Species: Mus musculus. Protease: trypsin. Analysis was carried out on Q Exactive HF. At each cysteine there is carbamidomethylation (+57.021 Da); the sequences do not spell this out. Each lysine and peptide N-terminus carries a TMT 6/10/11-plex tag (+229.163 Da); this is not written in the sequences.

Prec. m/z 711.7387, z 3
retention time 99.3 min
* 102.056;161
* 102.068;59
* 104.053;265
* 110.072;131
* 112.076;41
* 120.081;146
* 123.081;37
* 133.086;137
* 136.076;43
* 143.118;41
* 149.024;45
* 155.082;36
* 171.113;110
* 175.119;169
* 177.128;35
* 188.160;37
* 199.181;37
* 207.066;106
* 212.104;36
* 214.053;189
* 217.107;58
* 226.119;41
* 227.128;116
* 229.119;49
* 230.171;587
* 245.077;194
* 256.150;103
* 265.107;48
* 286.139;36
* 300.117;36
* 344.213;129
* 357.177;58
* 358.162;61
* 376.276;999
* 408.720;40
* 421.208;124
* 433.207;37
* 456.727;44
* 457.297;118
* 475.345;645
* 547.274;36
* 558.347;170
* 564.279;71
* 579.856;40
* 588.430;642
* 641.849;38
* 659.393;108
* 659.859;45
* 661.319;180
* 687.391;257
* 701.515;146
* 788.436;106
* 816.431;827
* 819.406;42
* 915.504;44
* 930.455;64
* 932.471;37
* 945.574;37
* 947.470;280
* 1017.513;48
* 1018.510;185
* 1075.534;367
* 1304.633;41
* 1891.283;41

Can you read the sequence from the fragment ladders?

Precursor m/z 711.7387 at 3+ works out to 2132.194 Da neutral mass.

y series read C-terminus first; origin at water plus a proton (19.018):
y1 376.276: +357.258 = K(+229.16)
y2 475.345: +99.069 = V
y3 588.430: +113.085 = L/I
y4 701.515: +113.085 = L/I
y6 945.574: +244.059 = a gap that may be D + E (this step gives no order)
From the final y ion to the full peptide (MH+): 1187.63 = a gap, left open

b ladder, starting at 1.007 for a proton, read from the N-terminus:
b1 344.213: +343.206 = N with the terminal +229.16
b2 457.297: +113.084 = L/I
b3 558.347: +101.050 = T
b4 687.391: +129.044 = E
b5 816.431: +129.040 = E
b6 947.470: +131.039 = M
b7 1018.510: +71.040 = A
b8 1075.534: +57.024 = G

Joining the ladders at b 1075.534 and y 945.574: 113.10 = L/I

Putting the steps together: NLTEEMAGL<244.059>LLVK. This is not a full sequence. L stands for leucine or isoleucine, which have the same mass.

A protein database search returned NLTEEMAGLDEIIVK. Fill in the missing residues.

244.059 Da is DE, whose residues add up to 244.070.
Its calculated mass is 2132.180 Da, and the precursor gives 2132.194.

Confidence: 99%
Fragment assignments:
102.056  Imm-E
104.053  Imm-M
143.118  int(GL-CO)
171.113  int(GL)
229.119  int(LD)
230.171  tag ion
245.077  int(DE)
286.139  int(GLD)
344.213  b1
357.177  int(AGLD)
358.162  int(LDE)
376.276  y1
457.297  b2
475.345  y2
558.347  b3
588.430  y3
659.393  y10^2
687.391  b4
701.515  y4
788.436  y12^2
816.431  b5
930.455  b6-NH3
945.574  y6
947.470  b6
1018.510  b7
1075.534  b8